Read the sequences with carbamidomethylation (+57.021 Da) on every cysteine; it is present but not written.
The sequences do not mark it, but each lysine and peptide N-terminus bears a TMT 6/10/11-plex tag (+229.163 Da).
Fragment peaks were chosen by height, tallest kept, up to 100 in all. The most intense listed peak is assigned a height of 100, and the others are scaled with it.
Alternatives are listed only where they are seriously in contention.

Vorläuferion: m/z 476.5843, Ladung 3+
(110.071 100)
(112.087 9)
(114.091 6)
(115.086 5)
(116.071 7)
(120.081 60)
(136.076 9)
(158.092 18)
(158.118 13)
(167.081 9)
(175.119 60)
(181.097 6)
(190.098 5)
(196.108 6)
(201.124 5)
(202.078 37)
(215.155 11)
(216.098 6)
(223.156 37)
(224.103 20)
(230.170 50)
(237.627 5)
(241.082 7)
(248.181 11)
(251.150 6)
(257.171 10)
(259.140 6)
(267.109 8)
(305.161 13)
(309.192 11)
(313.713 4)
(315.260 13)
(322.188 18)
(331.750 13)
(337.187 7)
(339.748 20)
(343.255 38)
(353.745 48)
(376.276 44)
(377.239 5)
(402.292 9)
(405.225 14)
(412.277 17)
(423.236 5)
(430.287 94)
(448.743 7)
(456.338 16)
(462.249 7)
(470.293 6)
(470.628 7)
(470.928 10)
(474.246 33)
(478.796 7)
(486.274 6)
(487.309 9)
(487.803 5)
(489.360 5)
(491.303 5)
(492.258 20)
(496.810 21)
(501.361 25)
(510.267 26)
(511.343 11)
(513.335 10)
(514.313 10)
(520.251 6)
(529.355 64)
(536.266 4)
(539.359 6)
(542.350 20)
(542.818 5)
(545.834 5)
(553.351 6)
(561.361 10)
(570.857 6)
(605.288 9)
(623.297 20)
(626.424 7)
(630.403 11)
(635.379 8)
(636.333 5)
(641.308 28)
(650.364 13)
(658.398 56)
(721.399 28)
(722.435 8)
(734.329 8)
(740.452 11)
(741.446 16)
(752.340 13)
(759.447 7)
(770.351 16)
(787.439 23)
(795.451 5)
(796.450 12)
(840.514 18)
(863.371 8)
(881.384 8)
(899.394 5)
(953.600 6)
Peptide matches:
  LSVEEMSTFR - 99%
Modified residues: only the fixed ones
Elemental formula: C59[13C]4H103N14[15N]O20S
Mass error: -1.3 ppm
Explained intensity: 46%
Backbone bonds with an ion: 9 of 9
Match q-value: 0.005
Protein: Isocitrate lyase (aceA, A0AAD0YW97)
Location: 321-330
Measured neutral mass: 1426.731 Da
Residues whose order the peaks leave open: none
Fragment matches: b2 (430.29), b3 (529.36), imm. F (120.08), y1 (175.12), b4 (658.40), tag ion (230.17), b1 (343.26), y5 (641.31), y4 (510.27), a3 (501.36), b5 (787.44), y4-H2O (492.26), y5-H2O (623.30), y2 (322.19), y1-NH3 (158.09), b2-H2O (412.28), y6 (770.35), y3-H2O (405.23), y2-NH3 (305.16), y6-H2O (752.34), a1 (315.26), a4 (630.40), b3-H2O (511.34), a2 (402.29), imm. R-NH3 (112.09), y7-H2O (881.38), a5 (759.45), y7 (899.39), y3 (423.24)

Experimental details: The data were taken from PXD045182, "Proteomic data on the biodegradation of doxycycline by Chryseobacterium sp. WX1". The sample was sourced from Chryseobacterium sp. P567. Sample conditions: strain: WX1; material: cells; time: 24 h; medium: doxycycline degradation medium. enzyme=trypsin. The instrument was Orbitrap Exploris 480, and the fragmentation method was HCD.